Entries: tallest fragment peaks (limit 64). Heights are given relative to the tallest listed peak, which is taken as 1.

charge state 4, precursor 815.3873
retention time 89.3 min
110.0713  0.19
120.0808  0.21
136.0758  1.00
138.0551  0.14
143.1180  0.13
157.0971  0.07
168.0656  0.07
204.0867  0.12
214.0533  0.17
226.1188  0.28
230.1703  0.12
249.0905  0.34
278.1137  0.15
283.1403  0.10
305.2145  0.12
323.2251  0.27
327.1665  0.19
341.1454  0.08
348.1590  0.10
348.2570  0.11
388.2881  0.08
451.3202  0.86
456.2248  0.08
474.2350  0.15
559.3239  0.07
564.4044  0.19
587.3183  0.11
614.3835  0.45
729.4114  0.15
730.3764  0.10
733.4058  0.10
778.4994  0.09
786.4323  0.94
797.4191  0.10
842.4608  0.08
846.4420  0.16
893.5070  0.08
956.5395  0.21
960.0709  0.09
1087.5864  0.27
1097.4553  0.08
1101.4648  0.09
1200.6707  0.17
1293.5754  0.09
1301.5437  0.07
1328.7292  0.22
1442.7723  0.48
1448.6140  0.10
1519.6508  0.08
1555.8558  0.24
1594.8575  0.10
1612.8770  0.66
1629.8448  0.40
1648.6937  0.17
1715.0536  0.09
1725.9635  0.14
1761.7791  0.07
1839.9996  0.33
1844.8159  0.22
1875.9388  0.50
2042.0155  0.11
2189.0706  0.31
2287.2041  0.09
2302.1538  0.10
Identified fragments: y1 +K[+304.2071] 451.32, y2 +Y 614.38, y3 +D 729.41, y4 +G 786.43, y6 +GI 956.54, b2 +TM[+15.9949] 249.09, b3 +V 348.16, b13 1448.61, b14 +A 1519.65, b15 +E 1648.69, b16 +L 1761.78, b17-H2O 1844.82, immonium H 110.07, immonium F 120.08, immonium Y 136.08, tag ion 305.21
Candidate: TM[+15.9949]VGFGPEDDHFVAELTYNYGIGDYK[+304.2071] (90%)
PTMs: oxidation on M2 and a TMTpro tag on K26
Precursor mass error: +0.4 ppm
Bonds covered: 11 of 25
Protein match: Glyoxalase domain-containing protein 4 (Glod4, Q5I0D1)
Location: 56-81
Species: Rattus norvegicus
Precursor neutral mass: 3257.520 Da
Stretches of unproven order: T1-M2, G4-V13, T17-Y20, G21-I22

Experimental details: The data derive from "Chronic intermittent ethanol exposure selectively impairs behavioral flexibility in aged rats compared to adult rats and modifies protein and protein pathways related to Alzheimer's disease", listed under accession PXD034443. The sample comes from Rattus norvegicus. Sample conditions: material: hippocampus; time: young adult (8 weeks old at start); tmt mix: ethanol gavage and water gavage rats; fraction: 16. Proteins were subjected to digestion with trypsin. Data were collected on Q Exactive HF.